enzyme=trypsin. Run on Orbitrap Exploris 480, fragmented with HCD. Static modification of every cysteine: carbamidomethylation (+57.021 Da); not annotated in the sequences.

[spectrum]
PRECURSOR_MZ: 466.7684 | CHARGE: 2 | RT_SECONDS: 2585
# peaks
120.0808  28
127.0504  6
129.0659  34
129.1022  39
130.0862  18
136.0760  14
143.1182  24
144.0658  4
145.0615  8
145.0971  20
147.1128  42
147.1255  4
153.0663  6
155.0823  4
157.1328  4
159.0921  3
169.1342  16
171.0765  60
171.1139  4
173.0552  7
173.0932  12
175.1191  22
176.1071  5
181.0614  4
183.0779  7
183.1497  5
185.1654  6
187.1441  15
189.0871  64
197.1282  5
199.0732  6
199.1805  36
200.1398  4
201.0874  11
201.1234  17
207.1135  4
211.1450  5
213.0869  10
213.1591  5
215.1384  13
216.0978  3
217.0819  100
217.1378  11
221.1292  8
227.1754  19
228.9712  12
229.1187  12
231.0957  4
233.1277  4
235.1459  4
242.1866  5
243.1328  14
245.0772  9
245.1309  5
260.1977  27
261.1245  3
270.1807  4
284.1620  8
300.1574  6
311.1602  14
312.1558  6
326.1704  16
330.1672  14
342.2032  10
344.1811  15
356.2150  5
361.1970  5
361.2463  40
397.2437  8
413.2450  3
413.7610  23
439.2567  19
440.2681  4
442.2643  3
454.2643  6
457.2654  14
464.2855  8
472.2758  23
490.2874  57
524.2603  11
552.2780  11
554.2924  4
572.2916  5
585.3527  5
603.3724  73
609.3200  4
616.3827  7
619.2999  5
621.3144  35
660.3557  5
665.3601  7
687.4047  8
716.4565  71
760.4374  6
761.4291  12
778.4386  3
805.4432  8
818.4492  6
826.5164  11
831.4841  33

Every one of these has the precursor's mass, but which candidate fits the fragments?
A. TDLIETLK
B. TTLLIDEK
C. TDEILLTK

Answer: A
b and y ions matched: 10 for A, 2 for B and 6 for C.

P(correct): 0.99
Peak annotations:
129.1022,y1-H2O
130.0862,y1-NH3
147.1128,y1
189.0871,a2
199.0732,b2-H2O
217.0819,b2
242.1866,y2-H2O
260.1977,y2
312.1558,b3-H2O
326.1704,int. IET-H2O
330.1672,b3
342.2032,int. DLI
344.1811,int. IET
361.2463,y3
457.2654,int. LIET
472.2758,y4-H2O
490.2874,y4
572.2916,b5
603.3724,y5
716.4565,y6
831.4841,y7